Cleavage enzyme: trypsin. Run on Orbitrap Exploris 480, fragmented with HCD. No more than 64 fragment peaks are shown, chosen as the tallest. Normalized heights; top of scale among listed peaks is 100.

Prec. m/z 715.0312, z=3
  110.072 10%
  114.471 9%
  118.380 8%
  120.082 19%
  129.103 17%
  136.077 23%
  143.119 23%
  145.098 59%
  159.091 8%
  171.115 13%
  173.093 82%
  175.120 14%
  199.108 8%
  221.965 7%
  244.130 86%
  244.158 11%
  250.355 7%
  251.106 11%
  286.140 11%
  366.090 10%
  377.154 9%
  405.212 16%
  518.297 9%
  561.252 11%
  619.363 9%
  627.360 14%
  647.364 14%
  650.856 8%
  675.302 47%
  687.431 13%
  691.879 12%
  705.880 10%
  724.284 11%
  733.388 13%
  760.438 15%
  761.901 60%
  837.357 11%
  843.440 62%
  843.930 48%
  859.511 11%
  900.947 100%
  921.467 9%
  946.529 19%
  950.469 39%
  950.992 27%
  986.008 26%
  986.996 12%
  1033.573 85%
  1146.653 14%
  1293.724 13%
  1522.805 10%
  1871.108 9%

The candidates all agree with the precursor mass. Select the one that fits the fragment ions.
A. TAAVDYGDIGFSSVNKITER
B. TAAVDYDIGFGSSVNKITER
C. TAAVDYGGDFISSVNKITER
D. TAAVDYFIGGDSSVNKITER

C

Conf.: almost certain, 99%
Peaks accounted for:
y16^2+	900.947
b3	244.130
y9	1033.573
b2	173.093
y15^2+	843.440
y14^2+	761.901
a2	145.098
y17^2+	950.469
y18^2+	986.008
imm. Y	136.077
internal AV-CO	143.119
imm. F	120.082
y8	946.529
y3	405.212
y6	760.438
y11^2+	647.364
y10	1146.653
y1	175.120
y13^2+	733.388
y11	1293.724
internal AV	171.115
internal AVD	286.140
y7	859.511
y14	1522.805
y4	518.297